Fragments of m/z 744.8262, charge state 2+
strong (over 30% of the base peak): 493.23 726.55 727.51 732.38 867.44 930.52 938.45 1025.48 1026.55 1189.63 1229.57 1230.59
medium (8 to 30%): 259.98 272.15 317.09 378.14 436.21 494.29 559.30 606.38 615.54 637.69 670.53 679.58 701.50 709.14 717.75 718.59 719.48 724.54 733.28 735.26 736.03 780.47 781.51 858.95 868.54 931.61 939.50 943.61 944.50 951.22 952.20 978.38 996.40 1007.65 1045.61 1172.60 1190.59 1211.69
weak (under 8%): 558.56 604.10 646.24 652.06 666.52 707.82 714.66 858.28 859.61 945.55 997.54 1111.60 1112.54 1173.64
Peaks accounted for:
378.14	y4
493.23	y5
606.38	y6
780.47	y7
867.44	y8
938.45	y9
1025.48	y10
1172.60	y11
1229.57	y12
615.54	y12++
679.58	y13++
317.09	b3
996.40	b9
1111.60	b10
978.38	b9-H2O
436.21	a4
736.03	parent-H2O++
494.29	y5 iso1
781.51	y7 iso1
868.54	y8 iso1
939.50	y9 iso1
997.54	b9 iso1
1026.55	y10 iso1
1173.64	y11 iso1
1230.59	y12 iso1
Peptide call: MQGFSASC[+71.0371]LN[+0.9840]GSSK (99%)
Modifications: propionamide on C8 and deamidation on N10 | Precursor error: -0.4 ppm | Share of listed intensity explained: 53% | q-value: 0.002

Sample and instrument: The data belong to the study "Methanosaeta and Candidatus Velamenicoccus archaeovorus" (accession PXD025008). Sample conditions: run type: fraction series; organism: Methanosaeta and Candidatus Velamenicoccus archaeovorus (enrichment culture); material: cells; medium: methanogenic medium with limonene as carbon source; extract: 10 000 S pellet (10kS cells); fraction: gel slice 04. The enzyme used for digestion was trypsin. Instrument: LTQ Orbitrap Velos; fragmentation: CID. The fragment scans are low resolution (about ±0.5 m/z).